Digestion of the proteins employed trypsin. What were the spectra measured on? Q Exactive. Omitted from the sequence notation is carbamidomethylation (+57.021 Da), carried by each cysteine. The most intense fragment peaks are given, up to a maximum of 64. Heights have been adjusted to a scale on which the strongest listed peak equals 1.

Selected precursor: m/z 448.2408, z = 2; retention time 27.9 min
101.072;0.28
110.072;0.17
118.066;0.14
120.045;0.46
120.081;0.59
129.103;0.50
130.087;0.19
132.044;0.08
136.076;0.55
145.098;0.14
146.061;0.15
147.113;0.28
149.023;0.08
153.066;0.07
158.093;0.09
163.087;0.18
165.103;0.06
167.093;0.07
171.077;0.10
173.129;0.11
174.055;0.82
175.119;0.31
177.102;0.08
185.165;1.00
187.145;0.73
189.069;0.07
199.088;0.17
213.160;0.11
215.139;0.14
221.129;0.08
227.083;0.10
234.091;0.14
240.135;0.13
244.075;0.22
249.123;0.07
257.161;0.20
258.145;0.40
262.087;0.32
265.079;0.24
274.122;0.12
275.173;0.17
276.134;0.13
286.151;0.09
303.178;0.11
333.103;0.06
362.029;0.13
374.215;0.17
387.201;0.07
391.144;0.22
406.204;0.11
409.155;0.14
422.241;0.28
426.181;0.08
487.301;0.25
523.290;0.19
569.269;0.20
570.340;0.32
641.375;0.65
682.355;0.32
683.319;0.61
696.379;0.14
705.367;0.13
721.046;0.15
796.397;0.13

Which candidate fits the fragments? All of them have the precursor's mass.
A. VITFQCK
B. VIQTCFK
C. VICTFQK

C. How many b and y ions match? 4 for A, 4 for B and 7 for C.

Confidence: confident, 99%
Annotated peaks: 101.072 immonium Q | 120.081 immonium F | 129.103 y1-H2O | 130.087 y1-NH3 | 147.113 y1 | 185.165 a2 | 213.160 b2 | 257.161 y2-H2O | 258.145 y2-NH3 | 275.173 y2 | 391.144 internal CTF-H2O | 409.155 internal CTF | 422.241 y3 | 523.290 y4 | 683.319 y5 | 796.397 y6